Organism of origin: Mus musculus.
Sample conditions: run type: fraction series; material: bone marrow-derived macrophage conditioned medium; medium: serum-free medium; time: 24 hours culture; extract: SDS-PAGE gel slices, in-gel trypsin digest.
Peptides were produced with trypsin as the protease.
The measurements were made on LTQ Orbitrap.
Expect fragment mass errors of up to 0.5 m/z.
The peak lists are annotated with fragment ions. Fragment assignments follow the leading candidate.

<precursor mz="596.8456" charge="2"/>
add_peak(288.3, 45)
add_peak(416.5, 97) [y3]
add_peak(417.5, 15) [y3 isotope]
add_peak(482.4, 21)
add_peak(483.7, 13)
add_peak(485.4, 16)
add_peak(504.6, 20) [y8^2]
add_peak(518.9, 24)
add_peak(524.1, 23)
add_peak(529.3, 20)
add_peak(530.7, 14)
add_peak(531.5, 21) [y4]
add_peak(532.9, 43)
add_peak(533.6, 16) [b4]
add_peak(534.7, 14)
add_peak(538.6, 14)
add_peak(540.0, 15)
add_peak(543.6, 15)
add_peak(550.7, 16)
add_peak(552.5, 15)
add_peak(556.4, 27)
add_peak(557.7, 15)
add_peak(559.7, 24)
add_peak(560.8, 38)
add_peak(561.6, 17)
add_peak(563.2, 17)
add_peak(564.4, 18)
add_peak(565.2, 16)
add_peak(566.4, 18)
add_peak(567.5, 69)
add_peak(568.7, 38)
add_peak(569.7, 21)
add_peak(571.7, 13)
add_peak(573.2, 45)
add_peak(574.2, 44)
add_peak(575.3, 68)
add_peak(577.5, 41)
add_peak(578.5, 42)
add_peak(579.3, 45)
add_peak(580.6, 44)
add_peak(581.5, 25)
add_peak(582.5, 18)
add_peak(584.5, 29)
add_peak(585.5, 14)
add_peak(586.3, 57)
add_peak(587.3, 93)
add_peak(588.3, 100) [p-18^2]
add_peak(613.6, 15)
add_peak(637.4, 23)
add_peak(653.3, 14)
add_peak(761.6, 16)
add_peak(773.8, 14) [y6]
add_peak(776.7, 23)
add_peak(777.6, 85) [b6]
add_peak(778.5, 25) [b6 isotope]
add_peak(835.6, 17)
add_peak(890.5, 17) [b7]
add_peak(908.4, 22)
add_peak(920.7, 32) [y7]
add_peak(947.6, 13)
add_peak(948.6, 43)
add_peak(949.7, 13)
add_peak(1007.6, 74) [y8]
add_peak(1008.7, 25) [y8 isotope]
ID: (cam)-KSFLEDIRK - 50%; else K(cam)SFLEDIRK - 30%
Neutral mass: 1191.677 Da